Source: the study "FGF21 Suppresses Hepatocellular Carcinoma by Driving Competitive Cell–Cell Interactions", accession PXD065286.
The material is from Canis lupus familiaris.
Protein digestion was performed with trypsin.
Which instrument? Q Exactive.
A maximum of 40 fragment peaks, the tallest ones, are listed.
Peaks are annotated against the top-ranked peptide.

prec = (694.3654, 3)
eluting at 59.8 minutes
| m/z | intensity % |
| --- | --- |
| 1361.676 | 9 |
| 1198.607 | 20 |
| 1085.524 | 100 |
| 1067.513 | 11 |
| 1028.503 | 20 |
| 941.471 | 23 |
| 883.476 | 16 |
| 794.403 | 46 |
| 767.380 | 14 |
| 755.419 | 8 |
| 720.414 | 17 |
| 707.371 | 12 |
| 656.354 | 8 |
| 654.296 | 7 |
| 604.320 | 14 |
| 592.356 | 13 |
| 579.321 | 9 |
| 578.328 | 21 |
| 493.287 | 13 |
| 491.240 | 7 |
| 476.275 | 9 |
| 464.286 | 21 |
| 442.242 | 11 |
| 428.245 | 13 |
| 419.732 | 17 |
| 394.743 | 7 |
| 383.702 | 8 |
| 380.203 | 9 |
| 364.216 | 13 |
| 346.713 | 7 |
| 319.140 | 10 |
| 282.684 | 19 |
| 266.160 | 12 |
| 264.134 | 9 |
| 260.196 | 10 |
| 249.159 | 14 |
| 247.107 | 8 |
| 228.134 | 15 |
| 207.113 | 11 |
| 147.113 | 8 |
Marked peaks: [(147.113, "y1"), (228.134, "int. NI"), (260.196, "y2"), (266.160, "b2"), (319.140, "int. NGF"), (380.203, "b3"), (442.242, "b7(2+)"), (464.286, "y4"), (493.287, "b4"), (578.328, "y5"), (592.356, "b5"), (707.371, "y6"), (720.414, "b6"), (794.403, "y7"), (883.476, "b7"), (941.471, "y8"), (1028.503, "y9"), (1067.513, "y10-H2O"), (1085.524, "y10"), (1198.607, "y11"), (1361.676, "y12")]
Match: HKNIVQYLGSFSENGFIK
Match confidence: 99%
Elemental formula: C96H145N25O27
Monoisotopic mass: 2080.0742 Da
Precursor mass error: +0.1 ppm
Explained intensity: 67%
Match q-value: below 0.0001
Measured neutral mass: 2080.074 Da